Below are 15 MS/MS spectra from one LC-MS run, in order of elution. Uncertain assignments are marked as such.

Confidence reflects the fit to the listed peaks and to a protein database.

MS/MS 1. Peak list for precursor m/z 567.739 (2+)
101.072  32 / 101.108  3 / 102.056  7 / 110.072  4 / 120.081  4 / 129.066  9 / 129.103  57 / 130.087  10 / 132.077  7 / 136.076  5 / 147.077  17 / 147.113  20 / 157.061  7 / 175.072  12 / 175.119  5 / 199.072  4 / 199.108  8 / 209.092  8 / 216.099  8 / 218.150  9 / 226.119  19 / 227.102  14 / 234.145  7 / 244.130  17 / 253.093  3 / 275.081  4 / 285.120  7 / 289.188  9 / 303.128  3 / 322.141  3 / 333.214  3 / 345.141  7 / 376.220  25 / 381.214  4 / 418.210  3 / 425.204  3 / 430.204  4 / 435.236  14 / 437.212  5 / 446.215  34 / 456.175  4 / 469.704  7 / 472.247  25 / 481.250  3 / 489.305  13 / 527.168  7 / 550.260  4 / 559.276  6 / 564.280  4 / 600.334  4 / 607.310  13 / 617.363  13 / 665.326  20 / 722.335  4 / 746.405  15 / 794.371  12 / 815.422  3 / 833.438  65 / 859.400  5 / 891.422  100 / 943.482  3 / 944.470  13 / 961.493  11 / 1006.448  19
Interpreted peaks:
- 147.113: y1
- 234.145: y2
- 381.214: y3
- 607.310: y5
- 722.335: y6
- 859.400: y7
- 430.204: y7++
- 275.081: b2
- 527.168: b4
- 129.103: y1-H2O
- 130.087: y1-NH3
- 101.108: K immonium
- 102.056: E immonium
- 110.072: H immonium
- 120.081: F immonium
Suggested sequence: NC[Carbamidomethyl]HDPEFSK via the M+1 peak (85%)
Share of listed intensity explained: 19% | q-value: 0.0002

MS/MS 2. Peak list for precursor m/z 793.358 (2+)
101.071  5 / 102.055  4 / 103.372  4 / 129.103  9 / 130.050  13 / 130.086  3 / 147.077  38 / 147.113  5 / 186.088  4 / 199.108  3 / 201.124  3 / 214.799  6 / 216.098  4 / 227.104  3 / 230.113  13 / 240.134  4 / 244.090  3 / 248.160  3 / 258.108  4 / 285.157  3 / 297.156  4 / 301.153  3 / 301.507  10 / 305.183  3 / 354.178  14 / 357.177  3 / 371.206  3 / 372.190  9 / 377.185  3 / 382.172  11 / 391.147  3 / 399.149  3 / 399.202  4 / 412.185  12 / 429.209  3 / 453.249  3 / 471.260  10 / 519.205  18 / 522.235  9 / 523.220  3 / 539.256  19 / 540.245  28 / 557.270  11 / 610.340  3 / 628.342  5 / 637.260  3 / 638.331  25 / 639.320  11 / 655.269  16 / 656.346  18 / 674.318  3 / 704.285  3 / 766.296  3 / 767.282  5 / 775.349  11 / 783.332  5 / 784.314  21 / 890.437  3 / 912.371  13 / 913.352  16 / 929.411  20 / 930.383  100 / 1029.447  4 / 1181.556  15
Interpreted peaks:
- 147.077: y1
- 391.147: y3
- 519.205: y4
- 704.285: y6
- 930.383: y8
- 1029.447: y9
- 186.088: b2
- 399.202: b5
- 557.270: b7
- 656.346: b8
- 130.050: y1-NH3
- 258.108: y2-H2O
- 912.371: y8-H2O
- 913.352: y8-NH3
- 382.172: b5-NH3
- 539.256: b7-H2O
- 540.245: b7-NH3
- 638.331: b8-H2O
- 371.206: a5
- 628.342: a8
- 199.108: internal-PE-CO
- 227.104: internal-PE
- 301.153: internal-GGVS
- 412.185: internal-PEGQ
- 655.269: internal-PEGQQN[Deamidated]
- 101.071: Q immonium
- 102.055: E immonium
Suggested sequence: GQGGVSAVPEGQQN[Deamidated]EQ (95%)
Share of listed intensity explained: 62% | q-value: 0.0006

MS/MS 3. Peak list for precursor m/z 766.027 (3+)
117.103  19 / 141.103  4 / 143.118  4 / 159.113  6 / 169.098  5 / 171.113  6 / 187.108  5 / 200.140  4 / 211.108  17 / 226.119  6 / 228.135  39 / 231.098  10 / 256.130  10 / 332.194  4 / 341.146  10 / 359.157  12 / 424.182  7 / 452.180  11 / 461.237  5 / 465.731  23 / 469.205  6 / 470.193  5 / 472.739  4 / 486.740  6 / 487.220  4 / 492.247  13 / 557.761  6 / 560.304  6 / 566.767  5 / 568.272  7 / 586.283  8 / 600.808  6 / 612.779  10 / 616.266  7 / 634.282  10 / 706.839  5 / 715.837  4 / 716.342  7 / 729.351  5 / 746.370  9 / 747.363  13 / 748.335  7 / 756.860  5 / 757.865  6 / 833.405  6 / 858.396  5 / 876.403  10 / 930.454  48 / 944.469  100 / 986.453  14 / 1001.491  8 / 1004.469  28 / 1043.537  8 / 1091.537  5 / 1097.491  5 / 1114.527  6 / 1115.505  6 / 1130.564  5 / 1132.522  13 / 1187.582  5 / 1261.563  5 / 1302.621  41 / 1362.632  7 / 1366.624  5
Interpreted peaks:
- 746.370: y7
- 833.405: y8
- 930.454: y9
- 465.731: y9++
- 1001.491: y10
- 612.779: b13++
- 1366.624: b15
- 492.247: y10-H2O++
- 256.130: b2-H2O
Suggested sequence: SK[Carboxymethyl]PEPAVNGGGGDAAPSGNEVAEK (35%)

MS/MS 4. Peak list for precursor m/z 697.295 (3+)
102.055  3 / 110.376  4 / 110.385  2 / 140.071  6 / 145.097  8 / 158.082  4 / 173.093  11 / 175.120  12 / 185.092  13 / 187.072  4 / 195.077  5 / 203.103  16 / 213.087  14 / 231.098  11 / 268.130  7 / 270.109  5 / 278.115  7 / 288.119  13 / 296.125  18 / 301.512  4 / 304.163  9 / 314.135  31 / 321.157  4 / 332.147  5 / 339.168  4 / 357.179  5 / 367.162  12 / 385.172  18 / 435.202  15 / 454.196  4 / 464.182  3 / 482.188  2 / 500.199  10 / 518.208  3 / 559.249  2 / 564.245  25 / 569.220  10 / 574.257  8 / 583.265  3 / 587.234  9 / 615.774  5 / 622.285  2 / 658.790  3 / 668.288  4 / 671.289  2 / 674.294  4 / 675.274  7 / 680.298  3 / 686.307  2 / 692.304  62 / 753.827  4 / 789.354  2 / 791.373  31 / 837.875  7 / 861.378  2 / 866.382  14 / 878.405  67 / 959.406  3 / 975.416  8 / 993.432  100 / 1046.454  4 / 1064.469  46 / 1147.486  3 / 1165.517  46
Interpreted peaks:
- 175.120: y1
- 304.163: y2
- 658.790: y11++
- 753.827: y12++
- 789.354: y13++
- 837.875: y14++
- 866.382: y15++
- 959.406: y17++
- 314.135: y6-NH3++
- 102.055: E immonium
Suggested sequence: GDGEGPAW[Trp->Kynurenin]EEEREPEGGER (40%)

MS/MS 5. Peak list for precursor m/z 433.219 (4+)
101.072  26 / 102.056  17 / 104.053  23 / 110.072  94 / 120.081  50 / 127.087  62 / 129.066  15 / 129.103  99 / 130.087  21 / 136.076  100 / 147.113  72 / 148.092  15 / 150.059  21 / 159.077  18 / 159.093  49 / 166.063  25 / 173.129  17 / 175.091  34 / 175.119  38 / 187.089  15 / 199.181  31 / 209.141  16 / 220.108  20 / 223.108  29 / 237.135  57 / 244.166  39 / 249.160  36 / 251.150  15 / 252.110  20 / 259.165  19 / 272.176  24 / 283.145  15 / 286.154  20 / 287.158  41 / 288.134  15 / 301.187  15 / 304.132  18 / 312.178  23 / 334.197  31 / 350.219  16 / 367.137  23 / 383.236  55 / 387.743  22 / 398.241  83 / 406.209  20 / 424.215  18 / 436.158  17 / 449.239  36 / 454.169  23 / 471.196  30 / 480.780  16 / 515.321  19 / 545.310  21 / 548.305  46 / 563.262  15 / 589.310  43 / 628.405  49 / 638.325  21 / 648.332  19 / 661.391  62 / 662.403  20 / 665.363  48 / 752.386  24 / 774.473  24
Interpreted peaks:
- 175.119: y1
- 312.178: y2
- 449.239: y3
- 548.305: y4
- 661.391: y5
- 774.473: y6
- 387.743: y6++
- 480.780: y7++
- 252.110: b2
- 367.137: b3
- 454.169: b4
- 436.158: b4-H2O
- 350.219: internal-IVH
- 101.072: Q immonium
- 110.072: H immonium
- 159.093: W immonium
Suggested sequence: HNN[Deamidated]SQSTWIIVHHR (85%); alternatively HN[Deamidated]NSQSTWIIVHHR (10%)
Share of listed intensity explained: 26% | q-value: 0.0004

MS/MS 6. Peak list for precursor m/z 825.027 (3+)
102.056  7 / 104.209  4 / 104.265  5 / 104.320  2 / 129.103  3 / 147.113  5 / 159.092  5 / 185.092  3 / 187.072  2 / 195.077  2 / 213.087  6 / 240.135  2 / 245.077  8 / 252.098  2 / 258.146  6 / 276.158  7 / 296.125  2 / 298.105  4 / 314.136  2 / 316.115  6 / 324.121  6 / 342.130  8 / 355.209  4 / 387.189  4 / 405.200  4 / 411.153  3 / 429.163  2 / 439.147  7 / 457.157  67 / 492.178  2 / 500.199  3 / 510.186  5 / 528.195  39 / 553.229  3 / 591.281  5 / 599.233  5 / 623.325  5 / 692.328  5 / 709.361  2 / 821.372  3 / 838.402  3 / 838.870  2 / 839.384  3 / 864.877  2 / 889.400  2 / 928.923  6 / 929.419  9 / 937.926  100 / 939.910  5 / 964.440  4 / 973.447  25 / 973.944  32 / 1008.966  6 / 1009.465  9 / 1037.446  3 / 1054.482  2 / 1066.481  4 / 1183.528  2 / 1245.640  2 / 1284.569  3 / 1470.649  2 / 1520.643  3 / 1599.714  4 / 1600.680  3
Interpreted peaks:
- 147.113: y1
- 276.158: y2
- 405.200: y3
- 591.281: y4
- 692.328: y5
- 821.372: y6
- 1037.446: y8
- 1520.643: y12
- 838.870: y13++
- 889.400: y14++
- 937.926: y15++
- 973.447: y16++
- 1008.966: y17++
- 1066.481: y18++
- 213.087: b2
- 342.130: b3
- 457.157: b4
- 528.195: b5
- 599.233: b6
- 129.103: y1-H2O
- 258.146: y2-H2O
- 387.189: y3-H2O
- 928.923: y15-H2O++
- 929.419: y15-NH3++
- 964.440: y16-H2O++
- 195.077: b2-H2O
- 324.121: b3-H2O
- 439.147: b4-H2O
- 510.186: b5-H2O
- 102.056: a1
- 185.092: a2
- 314.136: a3
- 429.163: a4
- 500.199: a5
- 187.072: internal-DA
- 240.135: internal-AAP
- 245.077: internal-ED
- 298.105: internal-EDA-H2O
- 316.115: internal-EDA
- 355.209: internal-PTR
- 709.361: internal-PTRPQE
- 159.092: W immonium
- 973.944: y16++ 13C
- 1009.465: y17++ 13C
Suggested sequence: ET[Dehydrated]EDAAPTRPQEESEETWEEK (55%); alternatively E[Dehydrated]TEDAAPTRPQEESEETWEEK (30%)

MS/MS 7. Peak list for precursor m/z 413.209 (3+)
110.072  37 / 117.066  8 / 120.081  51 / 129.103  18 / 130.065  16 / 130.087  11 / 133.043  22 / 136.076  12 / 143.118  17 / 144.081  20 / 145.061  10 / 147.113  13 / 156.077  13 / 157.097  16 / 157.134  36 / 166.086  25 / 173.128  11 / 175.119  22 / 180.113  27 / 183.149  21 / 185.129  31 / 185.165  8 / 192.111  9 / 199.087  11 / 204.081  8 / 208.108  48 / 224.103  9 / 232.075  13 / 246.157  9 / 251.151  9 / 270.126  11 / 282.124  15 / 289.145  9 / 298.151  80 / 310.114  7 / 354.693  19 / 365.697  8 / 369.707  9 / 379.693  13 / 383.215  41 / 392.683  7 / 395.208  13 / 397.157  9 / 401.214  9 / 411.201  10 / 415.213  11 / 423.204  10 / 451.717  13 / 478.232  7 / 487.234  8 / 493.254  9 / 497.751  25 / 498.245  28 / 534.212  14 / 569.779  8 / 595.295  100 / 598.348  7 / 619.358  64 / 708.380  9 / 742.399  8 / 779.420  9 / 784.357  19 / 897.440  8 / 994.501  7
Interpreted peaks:
- 166.086: y1
- 397.157: y3
- 534.212: y4
- 784.357: y6
- 392.683: y6++
- 897.440: y7
- 994.501: y8
- 497.751: y8++
- 569.779: y10++
- 157.097: b2
- 129.103: a2
- 598.348: internal-PIHLH
- 110.072: H immonium
- 120.081: F immonium
- 133.043: C(cam) immonium
Suggested sequence: VGSPIHLHC[Carbamidomethyl]AF (98%)
Share of listed intensity explained: 23% | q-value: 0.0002 | Termini: one end was not made by the enzyme

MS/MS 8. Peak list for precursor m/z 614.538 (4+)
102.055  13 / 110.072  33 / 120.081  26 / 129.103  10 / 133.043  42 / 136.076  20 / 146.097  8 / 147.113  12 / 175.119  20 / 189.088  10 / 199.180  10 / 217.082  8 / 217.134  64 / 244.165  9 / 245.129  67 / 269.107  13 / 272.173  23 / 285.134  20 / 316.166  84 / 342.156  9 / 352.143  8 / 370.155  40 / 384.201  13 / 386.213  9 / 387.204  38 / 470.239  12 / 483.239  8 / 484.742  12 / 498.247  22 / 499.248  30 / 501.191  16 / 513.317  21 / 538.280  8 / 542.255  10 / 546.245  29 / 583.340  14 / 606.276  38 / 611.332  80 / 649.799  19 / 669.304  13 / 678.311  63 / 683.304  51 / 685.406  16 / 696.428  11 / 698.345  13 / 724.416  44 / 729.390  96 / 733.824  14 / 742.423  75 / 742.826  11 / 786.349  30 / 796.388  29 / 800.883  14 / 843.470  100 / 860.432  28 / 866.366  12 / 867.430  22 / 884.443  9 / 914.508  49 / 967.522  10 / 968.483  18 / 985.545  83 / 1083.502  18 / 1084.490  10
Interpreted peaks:
- 968.483: y7
- 484.742: y7++
- 1083.502: y8
- 542.255: y8++
- 649.799: y10++
- 102.055: a1
- 110.072: H immonium
- 120.081: F immonium
- 136.076: Y immonium
Suggested sequence: EVGAHSN[Deamidated]GAVAYSQDFNIQYQR (60%)

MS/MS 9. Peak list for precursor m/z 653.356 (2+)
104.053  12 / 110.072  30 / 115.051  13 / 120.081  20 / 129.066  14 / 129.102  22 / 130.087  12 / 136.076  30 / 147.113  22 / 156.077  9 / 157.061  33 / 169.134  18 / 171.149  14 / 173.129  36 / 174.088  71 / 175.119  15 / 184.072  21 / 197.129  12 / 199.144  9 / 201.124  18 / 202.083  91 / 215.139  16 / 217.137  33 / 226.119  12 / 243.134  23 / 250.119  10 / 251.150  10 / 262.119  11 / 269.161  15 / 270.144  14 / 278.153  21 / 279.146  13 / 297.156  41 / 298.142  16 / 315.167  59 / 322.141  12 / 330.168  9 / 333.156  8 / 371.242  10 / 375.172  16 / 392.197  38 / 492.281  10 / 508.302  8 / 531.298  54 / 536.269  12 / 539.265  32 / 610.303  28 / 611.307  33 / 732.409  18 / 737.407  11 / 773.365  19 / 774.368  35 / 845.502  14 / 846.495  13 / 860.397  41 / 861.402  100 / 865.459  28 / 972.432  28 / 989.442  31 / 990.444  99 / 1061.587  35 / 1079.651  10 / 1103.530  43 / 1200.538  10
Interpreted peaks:
- 175.119: y1
- 371.242: y3
- 508.302: y4
- 737.407: y6
- 865.459: y7
- 1061.587: y9
- 531.298: y9++
- 217.137: a2
- 104.053: M immonium
- 110.072: H immonium
Suggested sequence: MIPVQTQHPVR (75%)

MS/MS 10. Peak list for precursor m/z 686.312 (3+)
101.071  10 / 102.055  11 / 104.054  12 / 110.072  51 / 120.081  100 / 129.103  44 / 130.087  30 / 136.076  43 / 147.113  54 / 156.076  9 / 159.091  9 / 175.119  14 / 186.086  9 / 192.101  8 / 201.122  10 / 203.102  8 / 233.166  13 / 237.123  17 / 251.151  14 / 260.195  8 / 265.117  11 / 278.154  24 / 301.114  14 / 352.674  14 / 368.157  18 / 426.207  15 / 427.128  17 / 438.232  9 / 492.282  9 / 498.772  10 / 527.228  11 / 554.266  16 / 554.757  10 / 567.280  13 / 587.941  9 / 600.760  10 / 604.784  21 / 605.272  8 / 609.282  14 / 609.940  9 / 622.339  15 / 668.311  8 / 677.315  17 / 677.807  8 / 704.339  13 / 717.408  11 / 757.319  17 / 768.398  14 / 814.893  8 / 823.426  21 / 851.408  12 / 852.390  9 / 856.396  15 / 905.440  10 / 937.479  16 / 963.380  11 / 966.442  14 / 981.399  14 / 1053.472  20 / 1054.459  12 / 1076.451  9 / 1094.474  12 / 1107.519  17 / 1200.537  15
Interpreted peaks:
- 147.113: y1
- 438.232: y4
- 567.280: y5
- 704.339: y6
- 352.674: y6++
- 851.408: y7
- 426.207: y7++
- 966.442: y8
- 1053.472: y9
- 527.228: y9++
- 1200.537: y10
- 600.760: y10++
- 609.282: y15+++
- 368.157: b3
- 757.319: b6
- 856.396: b7
- 129.103: y1-H2O
- 130.087: y1-NH3
- 203.102: a2
- 251.151: internal-HL
- 102.055: E immonium
- 104.054: M immonium
- 110.072: H immonium
- 120.081: F immonium
Suggested sequence: TEHLM[Oxidation]EVFSDFHESGFK via the M+1 peak (99%)
Share of listed intensity explained: 51% | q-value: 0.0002

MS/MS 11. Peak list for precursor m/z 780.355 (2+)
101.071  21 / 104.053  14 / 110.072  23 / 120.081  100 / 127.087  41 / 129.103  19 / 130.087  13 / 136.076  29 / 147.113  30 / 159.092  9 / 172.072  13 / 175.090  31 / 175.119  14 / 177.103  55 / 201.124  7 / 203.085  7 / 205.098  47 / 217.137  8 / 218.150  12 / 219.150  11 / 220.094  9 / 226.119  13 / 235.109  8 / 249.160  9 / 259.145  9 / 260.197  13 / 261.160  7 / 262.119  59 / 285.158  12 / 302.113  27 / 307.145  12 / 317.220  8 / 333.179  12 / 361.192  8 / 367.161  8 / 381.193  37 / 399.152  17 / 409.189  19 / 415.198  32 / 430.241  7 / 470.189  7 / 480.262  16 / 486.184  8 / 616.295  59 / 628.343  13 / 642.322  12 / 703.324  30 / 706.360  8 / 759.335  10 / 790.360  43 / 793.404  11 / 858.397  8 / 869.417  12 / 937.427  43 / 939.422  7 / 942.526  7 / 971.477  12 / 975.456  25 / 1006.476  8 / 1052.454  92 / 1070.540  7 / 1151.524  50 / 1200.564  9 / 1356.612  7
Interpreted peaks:
- 147.113: y1
- 218.150: y2
- 333.179: y3
- 616.295: y5
- 703.324: y6
- 790.360: y7
- 937.427: y8
- 1052.454: y9
- 1151.524: y10
- 205.098: b2
- 262.119: b3
- 409.189: b4
- 129.103: y1-H2O
- 130.087: y1-NH3
- 201.124: y2-NH3
- 177.103: a2
- 381.193: a4
- 235.109: internal-FS
- 399.152: internal-PE[Carbamidomethyl]D
- 470.189: internal-PE[Carbamidomethyl]DA
- 486.184: internal-SPE[Carbamidomethyl]D
- 120.081: F immonium
Suggested sequence: GFGFVDFSSPE[Carbamidomethyl]DAK (70%)

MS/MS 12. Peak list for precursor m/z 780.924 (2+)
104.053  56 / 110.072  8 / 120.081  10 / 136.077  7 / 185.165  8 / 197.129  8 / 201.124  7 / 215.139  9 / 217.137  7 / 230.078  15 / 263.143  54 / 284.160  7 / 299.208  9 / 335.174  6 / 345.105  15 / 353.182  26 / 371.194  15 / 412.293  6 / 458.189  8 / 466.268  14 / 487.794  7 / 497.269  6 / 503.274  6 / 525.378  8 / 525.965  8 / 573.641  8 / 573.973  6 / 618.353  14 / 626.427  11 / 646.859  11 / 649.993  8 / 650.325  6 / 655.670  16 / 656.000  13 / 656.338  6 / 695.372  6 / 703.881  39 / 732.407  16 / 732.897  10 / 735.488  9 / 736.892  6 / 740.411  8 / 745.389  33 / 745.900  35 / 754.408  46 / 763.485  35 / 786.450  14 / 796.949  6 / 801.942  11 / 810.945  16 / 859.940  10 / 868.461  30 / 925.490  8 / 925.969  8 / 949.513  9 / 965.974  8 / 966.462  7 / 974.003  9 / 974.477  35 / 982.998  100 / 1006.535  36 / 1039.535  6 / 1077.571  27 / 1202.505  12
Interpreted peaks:
- 786.450: y7
- 949.513: y8
- 1006.535: y9
- 1077.571: y10
- 197.129: b2
- 284.160: b3
- 371.194: b4
- 353.182: b4-H2O
- 466.268: b5-H2O
- 136.077: Y immonium
Suggested sequence: [Delta:H(2)C(2)]-LGSSLAGYGNVVELR (85%)
Share of listed intensity explained: 16% | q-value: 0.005

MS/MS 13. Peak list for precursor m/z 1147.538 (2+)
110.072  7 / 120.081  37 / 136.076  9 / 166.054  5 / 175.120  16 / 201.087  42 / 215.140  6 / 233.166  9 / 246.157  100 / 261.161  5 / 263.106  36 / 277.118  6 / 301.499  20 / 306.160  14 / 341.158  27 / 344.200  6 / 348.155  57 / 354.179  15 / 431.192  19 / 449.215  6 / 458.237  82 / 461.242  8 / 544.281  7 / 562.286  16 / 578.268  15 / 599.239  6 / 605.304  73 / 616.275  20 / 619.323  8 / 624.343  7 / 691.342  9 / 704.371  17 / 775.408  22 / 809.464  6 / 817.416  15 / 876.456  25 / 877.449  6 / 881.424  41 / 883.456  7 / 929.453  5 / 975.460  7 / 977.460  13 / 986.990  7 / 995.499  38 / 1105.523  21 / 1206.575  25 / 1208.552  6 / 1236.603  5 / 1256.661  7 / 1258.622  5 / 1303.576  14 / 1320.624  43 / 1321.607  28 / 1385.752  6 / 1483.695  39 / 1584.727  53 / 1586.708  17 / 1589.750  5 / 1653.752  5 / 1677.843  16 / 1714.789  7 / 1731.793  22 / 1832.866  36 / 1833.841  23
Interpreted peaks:
- 175.120: y1
- 246.157: y2
- 458.237: y4
- 605.304: y5
- 704.371: y6
- 775.408: y7
- 876.456: y8
- 1105.523: y10
- 1206.575: y11
- 1320.624: y12
- 1483.695: y13
- 1584.727: y14
- 1731.793: y15
- 1832.866: y16
- 201.087: b2
- 348.155: b3
- 461.242: b4
- 562.286: b5
- 1303.576: y12-NH3
- 1714.789: y15-NH3
- 544.281: b5-H2O
- 691.342: b6-H2O
- 215.140: internal-IT
- 233.166: internal-FI-CO
- 261.161: internal-FI
- 277.118: internal-EF
- 344.200: internal-VFP
- 431.192: internal-FPDA
- 120.081: F immonium
- 136.076: Y immonium
Suggested sequence: AEFITFTYNTNDTAVFPDAR via the M+1 peak (99%)
Share of listed intensity explained: 65% | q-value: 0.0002

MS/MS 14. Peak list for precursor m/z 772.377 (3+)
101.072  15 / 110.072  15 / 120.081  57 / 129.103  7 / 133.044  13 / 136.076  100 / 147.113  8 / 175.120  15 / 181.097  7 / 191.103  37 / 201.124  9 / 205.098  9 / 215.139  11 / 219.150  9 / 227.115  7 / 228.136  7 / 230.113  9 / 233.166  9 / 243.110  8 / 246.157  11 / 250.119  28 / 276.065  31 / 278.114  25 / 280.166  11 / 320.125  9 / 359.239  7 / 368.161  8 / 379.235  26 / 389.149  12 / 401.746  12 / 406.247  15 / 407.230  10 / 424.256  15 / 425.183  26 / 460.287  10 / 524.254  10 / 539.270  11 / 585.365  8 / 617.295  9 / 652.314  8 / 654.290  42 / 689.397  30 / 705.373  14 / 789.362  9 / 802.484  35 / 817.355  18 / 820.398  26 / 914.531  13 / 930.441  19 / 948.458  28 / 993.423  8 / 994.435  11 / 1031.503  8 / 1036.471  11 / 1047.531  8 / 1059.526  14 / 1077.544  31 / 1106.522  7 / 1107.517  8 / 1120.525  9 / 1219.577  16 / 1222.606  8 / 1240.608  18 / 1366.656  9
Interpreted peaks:
- 175.120: y1
- 246.157: y2
- 359.239: y3
- 460.287: y4
- 705.373: y6
- 820.398: y7
- 948.458: y8
- 1047.531: y9
- 1219.577: y11
- 1366.656: y12
- 278.114: b2
- 425.183: b3
- 524.254: b4
- 652.314: b5
- 930.441: y8-H2O
- 250.119: a2
- 320.125: internal-FGD
- 617.295: internal-PTVFGD
- 101.072: Q immonium
- 120.081: F immonium
- 136.076: Y immonium
Suggested sequence: [Carbamidomethyl]-GYFVQPTVFGDVQDNMTIAR (75%)

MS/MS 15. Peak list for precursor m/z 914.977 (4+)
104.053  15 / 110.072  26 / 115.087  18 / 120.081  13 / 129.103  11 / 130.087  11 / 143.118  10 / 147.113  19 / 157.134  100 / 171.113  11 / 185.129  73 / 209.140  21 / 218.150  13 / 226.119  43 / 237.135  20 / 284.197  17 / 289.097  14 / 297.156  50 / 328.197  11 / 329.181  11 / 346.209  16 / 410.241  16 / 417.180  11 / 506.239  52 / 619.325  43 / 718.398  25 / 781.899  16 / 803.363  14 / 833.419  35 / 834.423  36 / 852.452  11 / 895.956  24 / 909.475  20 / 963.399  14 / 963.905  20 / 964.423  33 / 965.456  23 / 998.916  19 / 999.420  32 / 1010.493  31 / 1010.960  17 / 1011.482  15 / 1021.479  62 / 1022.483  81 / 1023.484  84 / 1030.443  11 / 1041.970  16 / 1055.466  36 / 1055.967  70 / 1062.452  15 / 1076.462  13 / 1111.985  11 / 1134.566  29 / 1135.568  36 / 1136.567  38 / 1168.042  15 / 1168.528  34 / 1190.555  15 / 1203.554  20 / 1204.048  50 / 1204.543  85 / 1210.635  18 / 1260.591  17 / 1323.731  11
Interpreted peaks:
- 852.452: y7
- 909.475: y8
- 1210.635: y11
- 1323.731: y12
- 237.135: b2
- 781.899: b16++
- 895.956: b18++
- 328.197: y3-NH3
- 209.140: a2
- 110.072: H immonium
Suggested sequence: HVGDLGNVTAK[Carbamidomethyl]GGVAEVEIEDSVISLTGPHC[Carbamidomethyl]IIGR (30%)

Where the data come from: Conditions of this sample: organism: Gallus gallus; fraction: high-pH fraction 7. The protease here was trypsin. The instrument in this experiment was Q Exactive; ions were fragmented by HCD.